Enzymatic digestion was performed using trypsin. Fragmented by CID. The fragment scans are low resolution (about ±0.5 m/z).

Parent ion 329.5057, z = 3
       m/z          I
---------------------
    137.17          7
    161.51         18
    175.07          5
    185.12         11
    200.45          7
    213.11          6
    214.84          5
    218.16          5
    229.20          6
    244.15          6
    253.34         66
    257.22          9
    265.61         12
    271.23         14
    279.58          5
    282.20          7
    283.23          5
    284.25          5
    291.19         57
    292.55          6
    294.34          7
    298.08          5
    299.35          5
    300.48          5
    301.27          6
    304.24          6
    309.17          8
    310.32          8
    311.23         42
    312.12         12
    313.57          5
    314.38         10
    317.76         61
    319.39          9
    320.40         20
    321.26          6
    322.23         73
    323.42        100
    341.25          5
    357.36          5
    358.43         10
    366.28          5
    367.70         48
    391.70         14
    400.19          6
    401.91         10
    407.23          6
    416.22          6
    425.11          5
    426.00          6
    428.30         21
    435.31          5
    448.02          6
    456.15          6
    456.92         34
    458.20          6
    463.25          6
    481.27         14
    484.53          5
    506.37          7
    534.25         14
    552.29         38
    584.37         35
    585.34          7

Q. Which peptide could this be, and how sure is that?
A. DHIDAIHR(+10) 98%

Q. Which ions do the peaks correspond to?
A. y1 185.12 | y2 322.23 | y3 435.31 | y4 506.37 | y5 2+ 311.23 | y6 2+ 367.70 | y7 3+ 291.19 | b3 366.28 | b4 481.27 | b5 552.29 | b7 2+ 401.91 | y2-H2O 304.24 | b5-H2O 534.25

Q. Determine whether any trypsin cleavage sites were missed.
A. No site was missed.

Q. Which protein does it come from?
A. Gluconeogenesis factor (NWMN_0734, A0A0H3KBJ9), residues 231 to 238.

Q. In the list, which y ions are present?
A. y1, y2, y3, y4, y5, y6 and y7.